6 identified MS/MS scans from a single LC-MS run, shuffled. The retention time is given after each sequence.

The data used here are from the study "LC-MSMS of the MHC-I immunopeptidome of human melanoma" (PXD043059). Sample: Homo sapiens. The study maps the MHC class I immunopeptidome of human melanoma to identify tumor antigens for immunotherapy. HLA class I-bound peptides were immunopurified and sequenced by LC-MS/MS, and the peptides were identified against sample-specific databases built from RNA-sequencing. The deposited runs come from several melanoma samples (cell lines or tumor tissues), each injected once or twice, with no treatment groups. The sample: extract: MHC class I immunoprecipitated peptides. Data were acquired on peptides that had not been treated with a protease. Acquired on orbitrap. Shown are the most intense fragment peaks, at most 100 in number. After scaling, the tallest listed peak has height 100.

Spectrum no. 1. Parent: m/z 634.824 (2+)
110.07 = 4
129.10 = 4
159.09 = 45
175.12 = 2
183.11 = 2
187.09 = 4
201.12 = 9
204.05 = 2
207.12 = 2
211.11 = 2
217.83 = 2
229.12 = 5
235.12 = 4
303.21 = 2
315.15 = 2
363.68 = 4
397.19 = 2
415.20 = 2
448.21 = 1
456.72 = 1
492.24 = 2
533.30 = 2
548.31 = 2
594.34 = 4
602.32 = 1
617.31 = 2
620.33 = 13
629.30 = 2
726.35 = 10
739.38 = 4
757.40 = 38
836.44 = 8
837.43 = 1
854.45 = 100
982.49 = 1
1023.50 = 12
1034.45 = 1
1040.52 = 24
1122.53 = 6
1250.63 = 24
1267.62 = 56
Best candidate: EVWPHSTERK, probability 0.99
Interpreted peaks: imm(H) (110.07); y1-H2O (129.10); imm(W) (159.09); a2 (201.12); internal PH-CO (207.12); b2-H2O (211.11); b2 (229.12); internal PH (235.12); y2 (303.21); b3-H2O (397.19); b3 (415.20); y4 (533.30); y5-H2O (602.32); y5 (620.33); y6-H2O (739.38); y6 (757.40); y7-H2O (836.44); y7-NH3 (837.43); y7 (854.45); y8-NH3 (1023.50); y8 (1040.52); b9 (1122.53)
Retention time: 26.0 min

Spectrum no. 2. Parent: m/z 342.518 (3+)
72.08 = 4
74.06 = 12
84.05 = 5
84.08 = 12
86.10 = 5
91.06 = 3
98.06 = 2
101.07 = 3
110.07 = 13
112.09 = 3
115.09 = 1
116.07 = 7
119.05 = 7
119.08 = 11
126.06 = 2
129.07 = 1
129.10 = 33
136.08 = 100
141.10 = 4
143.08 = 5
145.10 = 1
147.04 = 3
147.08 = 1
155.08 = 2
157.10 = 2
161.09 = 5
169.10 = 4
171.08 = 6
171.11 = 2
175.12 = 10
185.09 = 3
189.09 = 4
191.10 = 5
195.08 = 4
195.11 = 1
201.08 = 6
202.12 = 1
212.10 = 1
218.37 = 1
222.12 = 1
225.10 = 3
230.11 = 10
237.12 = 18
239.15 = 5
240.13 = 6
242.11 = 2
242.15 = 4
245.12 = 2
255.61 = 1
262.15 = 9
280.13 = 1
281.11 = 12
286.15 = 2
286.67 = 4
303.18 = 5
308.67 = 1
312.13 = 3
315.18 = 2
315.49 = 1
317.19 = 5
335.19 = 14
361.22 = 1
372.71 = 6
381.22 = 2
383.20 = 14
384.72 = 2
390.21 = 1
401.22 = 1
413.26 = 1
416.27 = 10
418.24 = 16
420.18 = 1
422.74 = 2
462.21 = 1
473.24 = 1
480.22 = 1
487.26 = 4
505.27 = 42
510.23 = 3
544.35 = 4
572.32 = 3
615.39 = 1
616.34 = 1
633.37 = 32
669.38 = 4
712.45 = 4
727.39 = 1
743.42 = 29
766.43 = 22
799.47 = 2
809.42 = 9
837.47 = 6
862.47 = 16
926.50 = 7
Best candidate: YTQKSGVSR, probability 0.99
Interpreted peaks: imm(V) (72.08); imm(T) (74.06); imm(Q-NH3) (84.05); imm(K-NH3) (84.08); imm(Q) (101.07); imm(R-NH3) (112.09); internal GV-CO (129.10); imm(Y) (136.08); internal GV (157.10); y1 (175.12); internal TQ-CO (202.12); internal TQ-H2O (212.10); internal TQ (230.11); a2 (237.12); y2-NH3 (245.12); y2 (262.15); y6-NH3++ (308.67); y6++ (317.19); y3 (361.22); y7-NH3++ (372.71); y7++ (381.22); y4-NH3 (401.22); y4 (418.24); y8-H2O++ (422.74); y5-H2O (487.26); y5 (505.27); y6-NH3 (616.34); y6 (633.37); y7-H2O (743.42); y8 (862.47)
Retention time: 14.0 min

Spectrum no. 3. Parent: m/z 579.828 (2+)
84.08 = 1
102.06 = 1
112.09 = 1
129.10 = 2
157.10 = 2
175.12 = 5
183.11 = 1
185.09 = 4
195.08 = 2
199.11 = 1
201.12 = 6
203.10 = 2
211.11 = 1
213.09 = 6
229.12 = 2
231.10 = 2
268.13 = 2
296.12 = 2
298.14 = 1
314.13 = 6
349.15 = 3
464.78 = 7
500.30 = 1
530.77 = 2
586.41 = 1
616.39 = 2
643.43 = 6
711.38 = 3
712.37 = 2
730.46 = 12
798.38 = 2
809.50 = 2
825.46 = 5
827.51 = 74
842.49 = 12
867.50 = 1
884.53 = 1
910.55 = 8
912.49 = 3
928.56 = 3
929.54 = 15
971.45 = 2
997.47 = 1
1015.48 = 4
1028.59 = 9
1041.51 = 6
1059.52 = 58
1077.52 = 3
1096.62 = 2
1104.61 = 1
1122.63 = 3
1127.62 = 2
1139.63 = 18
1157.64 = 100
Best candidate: ETTPSGGKILR, probability 0.99
Interpreted peaks: imm(K-NH3) (84.08); a1 (102.06); imm(R-NH3) (112.09); y1 (175.12); a2 (203.10); b2-H2O (213.09); b2 (231.10); b3-H2O (314.13); y9++ (464.78); y5 (586.41); y6 (643.43); y7 (730.46); y8-H2O (809.50); y8 (827.51); y9-H2O (910.55); y9 (928.56)
Retention time: 32.2 min

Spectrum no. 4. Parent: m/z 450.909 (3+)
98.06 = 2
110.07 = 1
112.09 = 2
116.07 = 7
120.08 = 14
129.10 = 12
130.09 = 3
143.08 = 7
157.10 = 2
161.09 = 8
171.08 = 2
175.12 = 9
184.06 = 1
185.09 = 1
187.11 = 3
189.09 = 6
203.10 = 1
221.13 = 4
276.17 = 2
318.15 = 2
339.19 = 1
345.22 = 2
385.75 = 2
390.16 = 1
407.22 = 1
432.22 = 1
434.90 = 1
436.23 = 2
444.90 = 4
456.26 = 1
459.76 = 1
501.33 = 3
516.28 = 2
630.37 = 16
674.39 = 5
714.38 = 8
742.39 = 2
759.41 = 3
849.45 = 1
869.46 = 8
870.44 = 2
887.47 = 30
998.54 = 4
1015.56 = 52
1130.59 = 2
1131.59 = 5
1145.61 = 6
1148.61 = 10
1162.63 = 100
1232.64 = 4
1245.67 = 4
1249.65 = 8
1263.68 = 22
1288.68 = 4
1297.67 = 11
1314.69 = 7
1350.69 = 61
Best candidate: STFKQEERAVR, probability 0.99
Interpreted peaks: imm(R-NH3) (112.09); imm(F) (120.08); a2 (161.09); b2-H2O (171.08); y1 (175.12); b2 (189.09); internal FK (276.17); b3-H2O (318.15); y8+++ (339.19); y3 (345.22); parent-H2O+++ (444.90); internal ERAV (456.26); y5 (630.37); y6-NH3 (742.39); y6 (759.41); y7-H2O (869.46); y7-NH3 (870.44); y7 (887.47); y8-NH3 (998.54); y8 (1015.56); y9-NH3 (1145.61); y9 (1162.63); y10-H2O (1245.67); y10 (1263.68)
Retention time: 22.6 min

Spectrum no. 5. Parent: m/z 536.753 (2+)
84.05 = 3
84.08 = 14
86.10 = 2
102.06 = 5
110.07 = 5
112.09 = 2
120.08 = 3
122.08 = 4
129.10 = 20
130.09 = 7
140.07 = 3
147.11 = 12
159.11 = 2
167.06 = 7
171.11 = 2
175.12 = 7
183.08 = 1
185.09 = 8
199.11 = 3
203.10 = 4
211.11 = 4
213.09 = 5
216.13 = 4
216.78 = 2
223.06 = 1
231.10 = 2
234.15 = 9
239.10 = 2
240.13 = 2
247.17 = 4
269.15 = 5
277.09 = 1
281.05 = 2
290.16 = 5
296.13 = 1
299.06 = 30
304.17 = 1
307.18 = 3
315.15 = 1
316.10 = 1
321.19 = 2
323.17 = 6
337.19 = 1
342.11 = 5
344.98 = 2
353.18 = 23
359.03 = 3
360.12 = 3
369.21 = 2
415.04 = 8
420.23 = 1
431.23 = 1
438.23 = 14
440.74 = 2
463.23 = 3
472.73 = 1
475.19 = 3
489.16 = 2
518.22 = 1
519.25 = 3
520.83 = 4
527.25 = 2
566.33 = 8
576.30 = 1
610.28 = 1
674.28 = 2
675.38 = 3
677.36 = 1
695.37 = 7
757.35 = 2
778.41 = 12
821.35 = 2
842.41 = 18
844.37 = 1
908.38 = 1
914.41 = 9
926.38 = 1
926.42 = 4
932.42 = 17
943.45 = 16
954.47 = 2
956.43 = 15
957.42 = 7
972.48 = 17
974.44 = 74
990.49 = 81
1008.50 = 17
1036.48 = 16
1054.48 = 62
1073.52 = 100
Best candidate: ETM(+15.99)EKGFSK, probability 0.99
Interpreted peaks: imm(E-H2O) (84.05); imm(K-NH3) (84.08); a1 (102.06); imm(F) (120.08); y1-H2O (129.10); y1-NH3 (130.09); y1 (147.11); a2 (203.10); y4-NH3++ (211.11); b2-H2O (213.09); y2-H2O (216.13); b2 (231.10); y2 (234.15); b3-H2O (360.12); y4-H2O (420.23); y4 (438.23); y8-H2O++ (463.23); b4-H2O (489.16); y5 (566.33); b6-H2O (674.28); y6-H2O (677.36); y6 (695.37); y7-CH4SO (778.41); b7-H2O (821.35); y7 (842.41); b8-H2O (908.38); y8-NH3 (926.42); y8 (943.45)
Retention time: 16.7 min

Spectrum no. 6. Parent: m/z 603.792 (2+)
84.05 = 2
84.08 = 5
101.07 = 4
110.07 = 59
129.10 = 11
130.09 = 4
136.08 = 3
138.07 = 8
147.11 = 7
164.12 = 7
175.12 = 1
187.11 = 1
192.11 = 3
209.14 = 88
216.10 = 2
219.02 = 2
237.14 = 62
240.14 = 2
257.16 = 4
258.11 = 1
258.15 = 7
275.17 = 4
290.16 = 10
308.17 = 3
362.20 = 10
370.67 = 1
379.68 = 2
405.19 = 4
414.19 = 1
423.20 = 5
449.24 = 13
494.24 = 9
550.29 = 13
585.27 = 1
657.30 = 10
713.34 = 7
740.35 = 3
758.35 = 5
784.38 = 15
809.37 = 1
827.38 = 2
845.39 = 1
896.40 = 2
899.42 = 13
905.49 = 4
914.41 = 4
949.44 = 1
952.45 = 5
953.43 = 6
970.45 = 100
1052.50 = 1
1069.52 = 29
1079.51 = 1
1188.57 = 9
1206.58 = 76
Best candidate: HVADAYTSSQK, probability 0.99
Interpreted peaks: imm(Q-NH3) (84.05); imm(K-NH3) (84.08); imm(Q) (101.07); imm(H) (110.07); y1-H2O (129.10); y1-NH3 (130.09); imm(Y) (136.08); y1 (147.11); a2 (209.14); internal SQ (216.10); b2 (237.14); y2-H2O (257.16); y2-NH3 (258.15); y2 (275.17); b3-H2O (290.16); b3 (308.17); y3 (362.20); b7-H2O++ (370.67); b7++ (379.68); b4-H2O (405.19); b8-H2O++ (414.19); b4 (423.20); y4 (449.24); b5 (494.24); y5 (550.29); b6 (657.30); y6 (713.34); b7-H2O (740.35); b7 (758.35); y7 (784.38); b8-H2O (827.38); b8 (845.39); y8 (899.42); b9-H2O (914.41); y9-H2O (952.45); y9-NH3 (953.43); y9 (970.45); y10-NH3 (1052.50); y10 (1069.52); parent (1206.58)
Retention time: 19.7 min